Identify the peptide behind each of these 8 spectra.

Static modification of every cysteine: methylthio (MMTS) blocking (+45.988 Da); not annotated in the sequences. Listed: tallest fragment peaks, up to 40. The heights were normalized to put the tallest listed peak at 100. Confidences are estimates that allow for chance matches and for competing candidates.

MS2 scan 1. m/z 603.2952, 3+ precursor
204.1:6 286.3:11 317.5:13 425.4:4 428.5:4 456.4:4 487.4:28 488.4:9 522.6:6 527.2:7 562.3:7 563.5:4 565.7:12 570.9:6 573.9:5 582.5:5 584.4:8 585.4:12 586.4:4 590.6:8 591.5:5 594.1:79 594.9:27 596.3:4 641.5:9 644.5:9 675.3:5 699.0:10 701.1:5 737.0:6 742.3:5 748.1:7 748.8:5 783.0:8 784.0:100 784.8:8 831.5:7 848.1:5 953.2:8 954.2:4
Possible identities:
1. LKAVDSQICELHYDK	high, 99%
Formula: C78H126N20O25S2; Mass error: -0.4 ppm; Share of listed intensity explained: 38%; Bonds covered: 9 of 14
Assignments: 784.0 [y13++] | 565.7 [y14+++] | 699.0 [y11++] | 641.5 [y10++] | 953.2 [y7] | 562.3 [y4] | 527.2 [b5] | 831.5 [b14++] | 675.3 [y5] | 848.1 [y14++] | 742.3 [b7] | 954.2 [y7 isotope] | 596.3 [b6-H2O]

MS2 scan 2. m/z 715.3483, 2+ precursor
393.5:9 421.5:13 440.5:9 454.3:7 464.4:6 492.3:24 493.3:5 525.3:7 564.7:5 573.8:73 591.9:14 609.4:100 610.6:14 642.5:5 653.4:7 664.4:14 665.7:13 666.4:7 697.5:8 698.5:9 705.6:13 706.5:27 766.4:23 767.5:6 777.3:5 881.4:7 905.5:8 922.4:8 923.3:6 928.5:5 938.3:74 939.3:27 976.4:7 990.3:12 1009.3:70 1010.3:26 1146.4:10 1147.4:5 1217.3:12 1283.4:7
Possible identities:
1. VIAHAGDLQASCAK	high, 99%
Formula: C59H100N18O19S2; Mass error: -2.3 ppm; Share of listed intensity explained: 84%; Bonds covered: 11 of 13
Assignments: 609.4 [y12++] | 938.3 [y9] | 573.8 [y11++] | 1009.3 [y10] | 939.3 [y9 isotope] | 706.5 [precursor-H2O++] | 1010.3 [y10 isotope] | 492.3 [b5] | 766.4 [y7] | 664.4 [b7] | 665.7 [y13++] | 421.5 [b4] | 1217.3 [y12] | 1146.4 [y11] | 905.5 [b9] | 976.4 [b10] | 881.4 [y8] | 653.4 [y6] | 525.3 [y5] | 454.3 [y4] | 1283.4 [b13] | 767.5 [y7 isotope] | 464.4 [a5] | 564.7 [y11-H2O++] | 1147.4 [y11 isotope] | 642.5 [b13++] | 777.3 [b8] | 493.3 [b5 isotope]

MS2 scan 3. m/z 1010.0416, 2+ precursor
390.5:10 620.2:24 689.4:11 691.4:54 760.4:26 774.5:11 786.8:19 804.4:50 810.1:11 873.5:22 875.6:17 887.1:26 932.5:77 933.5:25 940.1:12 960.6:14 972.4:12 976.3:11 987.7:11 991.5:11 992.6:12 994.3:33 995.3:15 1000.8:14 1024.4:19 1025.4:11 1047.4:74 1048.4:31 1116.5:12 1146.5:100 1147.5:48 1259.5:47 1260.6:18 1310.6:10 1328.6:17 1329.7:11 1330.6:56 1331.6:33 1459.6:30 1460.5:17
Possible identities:
1. VFAELEAIVDKLATESQR	high, 99%
Formula: C89H147N23O30; Mass error: +0.1 ppm; Share of listed intensity explained: 81%; Bonds covered: 12 of 17
Assignments: 1146.5 [y10] | 932.5 [y8] | 1047.4 [y9] | 1330.6 [y12] | 691.4 [y6] | 804.4 [y7] | 1147.5 [y10 isotope] | 1259.5 [y11] | 1331.6 [y12 isotope] | 1048.4 [y9 isotope] | 1459.6 [y13] | 887.1 [y16++] | 760.4 [b7] | 933.5 [y8 isotope] | 620.2 [y5] | 873.5 [b8] | 786.8 [y14++] | 1260.6 [y11 isotope] | 1328.6 [b12] | 1460.5 [y13 isotope] | 1000.8 [precursor-H2O++] | 960.6 [y17++] | 972.4 [b9] | 689.4 [b6] | 1329.7 [b12 isotope] | 1310.6 [b12-H2O]

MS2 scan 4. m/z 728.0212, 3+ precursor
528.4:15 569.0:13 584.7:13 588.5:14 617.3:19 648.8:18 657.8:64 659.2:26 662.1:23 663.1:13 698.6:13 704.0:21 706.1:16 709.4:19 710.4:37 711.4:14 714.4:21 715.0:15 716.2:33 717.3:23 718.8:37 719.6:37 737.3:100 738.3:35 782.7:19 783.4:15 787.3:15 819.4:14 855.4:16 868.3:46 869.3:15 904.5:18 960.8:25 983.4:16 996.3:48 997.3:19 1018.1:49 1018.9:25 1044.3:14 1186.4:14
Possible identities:
1. SGSELGKPTESIQMPMYQAK	fairly high, 90%
Formula: C93H152N24O32S2; Mass error: -1.3 ppm; Share of listed intensity explained: 43%; Bonds covered: 5 of 19
Assignments: 737.3 [y6] | 657.8 [b13++] | 996.3 [y8] | 868.3 [y7] | 738.3 [y6 isotope] | 659.2 [b7] | 997.3 [y8 isotope] | 648.8 [b13-H2O++] | 983.4 [b18++] | 528.4 [b11-H2O++] | 869.3 [y7 isotope] | 1186.4 [b12] | 584.7 [b12-H2O++]

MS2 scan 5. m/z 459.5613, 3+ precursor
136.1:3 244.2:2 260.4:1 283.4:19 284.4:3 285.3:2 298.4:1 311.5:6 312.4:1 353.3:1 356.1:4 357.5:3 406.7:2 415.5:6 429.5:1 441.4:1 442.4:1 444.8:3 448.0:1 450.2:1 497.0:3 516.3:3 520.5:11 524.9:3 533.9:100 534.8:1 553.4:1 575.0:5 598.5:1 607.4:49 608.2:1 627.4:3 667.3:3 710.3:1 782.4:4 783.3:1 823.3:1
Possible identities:
1. YFFHDFYLPK	high, 99%
Formula: C72H89N13O15; Mass error: +1.4 ppm; Share of listed intensity explained: 80%; Bonds covered: 7 of 9
Assignments: 533.9 [y8++] | 607.4 [y9++] | 283.4 [a2] | 520.5 [y4] | 311.5 [b2] | 782.4 [y6] | 356.1 [b5++] | 357.5 [y3] | 524.9 [y8-H2O++] | 667.3 [y5] | 244.2 [y2] | 783.3 [y6 isotope]

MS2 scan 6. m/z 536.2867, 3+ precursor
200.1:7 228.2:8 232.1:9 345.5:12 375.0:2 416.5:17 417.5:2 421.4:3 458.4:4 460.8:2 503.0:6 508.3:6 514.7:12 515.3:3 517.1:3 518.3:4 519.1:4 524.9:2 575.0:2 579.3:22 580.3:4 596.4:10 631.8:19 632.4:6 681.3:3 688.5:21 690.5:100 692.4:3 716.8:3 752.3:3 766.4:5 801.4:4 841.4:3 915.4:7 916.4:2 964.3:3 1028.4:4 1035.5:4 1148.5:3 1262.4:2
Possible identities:
1. NIPQVTLCLYALGR	high, 99%
Formula: C71H119N19O19S2; Mass error: +0.7 ppm; Share of listed intensity explained: 73%; Bonds covered: 8 of 13
Assignments: 690.5 [y12++] | 579.3 [y5] | 688.5 [b12++] | 631.8 [b11++] | 514.7 [b9++] | 596.4 [b10++] | 232.1 [y2] | 228.2 [b2] | 915.4 [b8] | 200.1 [a2] | 766.4 [b7] | 1028.4 [b9] | 458.4 [b8++] | 580.3 [y5 isotope] | 716.8 [b13++] | 681.3 [y12-H2O++] | 421.4 [y7++] | 841.4 [y7] | 692.4 [y6] | 916.4 [b8 isotope]

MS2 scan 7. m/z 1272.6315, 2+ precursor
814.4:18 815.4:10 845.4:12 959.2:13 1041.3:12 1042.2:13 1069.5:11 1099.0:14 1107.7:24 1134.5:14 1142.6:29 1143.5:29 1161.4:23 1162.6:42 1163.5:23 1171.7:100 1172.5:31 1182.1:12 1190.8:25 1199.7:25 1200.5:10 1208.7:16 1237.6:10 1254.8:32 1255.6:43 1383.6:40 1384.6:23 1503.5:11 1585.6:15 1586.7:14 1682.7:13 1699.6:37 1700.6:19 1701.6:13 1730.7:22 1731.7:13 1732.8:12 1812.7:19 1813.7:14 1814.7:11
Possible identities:
1. SDKSQWINSDKLTNIYEDFIK	high, 99%
Formula: C114H174N28O38; Mass error: -2.3 ppm; Share of listed intensity explained: 68%; Bonds covered: 12 of 20
Assignments: 1171.7 [y19++] | 1255.6 [y10] | 1162.6 [y19-H2O++] | 1383.6 [y11] | 1699.6 [y14] | 1142.6 [y9] | 1199.7 [b20++] | 1107.7 [y18++] | 1161.4 [b10] | 1730.7 [b15] | 1700.6 [y14 isotope] | 1812.7 [y15] | 814.4 [y6] | 1585.6 [y13] | 1586.7 [y13 isotope] | 1813.7 [y15 isotope] | 959.2 [b8] | 1731.7 [b15 isotope] | 1682.7 [y14-NH3] | 845.4 [b7] | 1041.3 [y8] | 1069.5 [b18++] | 1503.5 [b13] | 1237.6 [y10-H2O] | 815.4 [y6 isotope]

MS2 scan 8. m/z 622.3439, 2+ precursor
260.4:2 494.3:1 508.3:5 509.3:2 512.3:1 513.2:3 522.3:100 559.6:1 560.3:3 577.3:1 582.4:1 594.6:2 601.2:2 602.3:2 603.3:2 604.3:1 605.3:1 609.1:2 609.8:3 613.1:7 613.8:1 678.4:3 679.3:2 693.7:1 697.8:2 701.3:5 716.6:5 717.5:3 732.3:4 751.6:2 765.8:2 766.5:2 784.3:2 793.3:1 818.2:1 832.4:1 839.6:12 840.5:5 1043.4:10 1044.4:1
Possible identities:
1. SLPTLEDLDIK	fairly high, 90%
Formula: C55H94N12O20; Mass error: +2.0 ppm; Share of listed intensity explained: 57%; Bonds covered: 3 of 10
Assignments: 522.3 [y9++] | 1043.4 [y9] | 732.3 [y6] | 513.2 [y9-H2O++] | 603.3 [y5] | 1044.4 [y9 isotope]

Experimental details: Material from Bemisia tabaci was analysed. Sample conditions: material: whole adult insects; medium: cotton seedlings. The protease here was trypsin. Recorded on LTQ Orbitrap Velos. The fragment scans are low resolution (about ±0.5 m/z).